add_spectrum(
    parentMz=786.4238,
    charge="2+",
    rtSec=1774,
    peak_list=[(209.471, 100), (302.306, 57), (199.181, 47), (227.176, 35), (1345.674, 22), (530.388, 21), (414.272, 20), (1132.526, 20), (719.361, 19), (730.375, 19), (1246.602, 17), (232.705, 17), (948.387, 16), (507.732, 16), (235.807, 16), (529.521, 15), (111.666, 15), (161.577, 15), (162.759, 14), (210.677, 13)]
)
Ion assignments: 719.361 [y6], 1246.602 [y11], 1345.674 [y12], 227.176 [b2], 199.181 [a2]
Candidates:
* LIVNGNEIQVSTER | possible, 60%
Measured neutral mass: 1570.833 Da

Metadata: The study's record names Hordeum vulgare and Rhizopus arrhizus. Conditions of this sample: treatment: solid-state fermentation with Rhizopus oryzae; material: brewer's spent grain. Protease: trypsin. Instrument used: Q Exactive HF. Fragmentation used: HCD.